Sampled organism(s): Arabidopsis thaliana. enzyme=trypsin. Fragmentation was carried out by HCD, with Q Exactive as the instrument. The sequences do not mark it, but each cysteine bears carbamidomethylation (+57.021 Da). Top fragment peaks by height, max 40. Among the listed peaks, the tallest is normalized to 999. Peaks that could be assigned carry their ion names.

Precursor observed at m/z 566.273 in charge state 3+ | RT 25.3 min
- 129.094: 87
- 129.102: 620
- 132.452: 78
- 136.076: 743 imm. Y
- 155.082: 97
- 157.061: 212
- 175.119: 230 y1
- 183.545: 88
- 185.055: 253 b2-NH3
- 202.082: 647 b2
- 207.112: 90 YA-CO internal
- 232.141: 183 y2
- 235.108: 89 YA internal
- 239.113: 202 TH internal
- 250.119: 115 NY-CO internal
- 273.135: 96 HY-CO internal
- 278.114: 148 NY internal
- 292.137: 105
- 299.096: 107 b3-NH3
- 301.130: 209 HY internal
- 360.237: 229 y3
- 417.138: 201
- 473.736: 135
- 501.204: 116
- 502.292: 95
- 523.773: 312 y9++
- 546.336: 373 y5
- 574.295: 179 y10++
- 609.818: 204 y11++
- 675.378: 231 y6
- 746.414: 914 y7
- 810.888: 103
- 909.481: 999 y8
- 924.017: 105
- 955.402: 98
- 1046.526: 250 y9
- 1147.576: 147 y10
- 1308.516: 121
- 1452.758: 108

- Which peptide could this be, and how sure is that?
  SNNYATHYAESVKGR [secure]

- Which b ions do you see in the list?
  b2.

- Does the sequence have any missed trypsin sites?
  1, located after K13.